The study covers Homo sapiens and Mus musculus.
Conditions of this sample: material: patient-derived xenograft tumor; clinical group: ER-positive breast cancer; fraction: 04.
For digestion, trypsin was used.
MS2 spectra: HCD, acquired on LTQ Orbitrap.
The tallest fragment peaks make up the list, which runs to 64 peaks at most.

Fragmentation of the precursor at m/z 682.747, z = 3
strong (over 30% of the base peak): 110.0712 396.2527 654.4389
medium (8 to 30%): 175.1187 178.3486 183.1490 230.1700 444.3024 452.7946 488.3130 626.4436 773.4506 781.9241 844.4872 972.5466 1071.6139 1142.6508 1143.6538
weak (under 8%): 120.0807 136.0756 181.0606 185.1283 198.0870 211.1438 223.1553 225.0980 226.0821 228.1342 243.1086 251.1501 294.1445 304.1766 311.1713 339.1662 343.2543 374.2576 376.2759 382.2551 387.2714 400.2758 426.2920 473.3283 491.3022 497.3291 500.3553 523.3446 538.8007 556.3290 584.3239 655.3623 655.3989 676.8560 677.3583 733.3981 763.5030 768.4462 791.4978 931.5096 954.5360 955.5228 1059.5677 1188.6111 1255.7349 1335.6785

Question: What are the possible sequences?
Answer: [TMT6plex]-LTPLHLAVQAGSEIIVR, probability 99%

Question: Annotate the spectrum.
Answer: imm. H 110.0712, y1 175.1187, int PL-CO 183.1490, int LA 185.1283, int PL 211.1438, int LH-CO 223.1553, int VQ 228.1342, tag ion 230.1700, int LH 251.1501, b1 343.2543, y3 387.2714, b5(2+) 396.2527, b2-H2O 426.2920, b2 444.3024, b6(2+) 452.7946, b7(2+) 488.3130, y4 500.3553, b3-H2O 523.3446, a4 626.4436, b4 654.4389, a5 763.5030, y7 773.4506, b5 791.4978, y8 844.4872, y9-H2O 954.5360, y9-NH3 955.5228, y9 972.5466, y10 1071.6139, y11 1142.6508, y11 isotope 1143.6538, y12 1255.7349

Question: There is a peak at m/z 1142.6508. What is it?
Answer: m/z 1142.6508 is assigned as y11, that is, the last 11 residues (AVQAGSEIIVR), charge 1+.